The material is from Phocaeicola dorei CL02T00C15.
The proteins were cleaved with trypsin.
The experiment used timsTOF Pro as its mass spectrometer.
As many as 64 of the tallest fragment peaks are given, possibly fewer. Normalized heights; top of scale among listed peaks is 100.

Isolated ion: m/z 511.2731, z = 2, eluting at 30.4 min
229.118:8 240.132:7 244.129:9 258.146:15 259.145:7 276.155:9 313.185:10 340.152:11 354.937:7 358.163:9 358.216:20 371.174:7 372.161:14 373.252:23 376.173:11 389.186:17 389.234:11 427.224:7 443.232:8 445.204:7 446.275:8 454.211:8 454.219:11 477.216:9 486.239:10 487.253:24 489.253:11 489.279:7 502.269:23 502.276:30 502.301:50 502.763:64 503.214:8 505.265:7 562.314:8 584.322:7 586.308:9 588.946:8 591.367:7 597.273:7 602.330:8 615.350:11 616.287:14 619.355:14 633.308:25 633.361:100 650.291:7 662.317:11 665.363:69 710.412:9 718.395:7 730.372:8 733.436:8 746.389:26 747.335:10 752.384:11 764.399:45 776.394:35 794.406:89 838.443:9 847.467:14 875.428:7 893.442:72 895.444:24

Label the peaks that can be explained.
276.16 [y2 +EK], 389.23 [y3 +I], 633.36 [y5 +PF], 764.40 [y6 +M], 893.44 [y7 +E], 258.15 [b2 +KE], 389.19 [b3 +M], 486.24 [b4 +P], 633.31 [b5 +F], 746.39 [b6 +I], 875.43 [b7 +E], 615.35 [y5-H2O], 240.13 [b2-H2O], 371.17 [b3-H2O], 372.16 [b3-NH3], 616.29 [b5-NH3], 718.40 [a6], 502.27 [precursor-H2O^2], 502.76 [precursor-NH3^2], 487.25 [internal PFIE], 489.25 [internal MPFI]

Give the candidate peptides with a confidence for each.
KEMPFIEK, probability 99%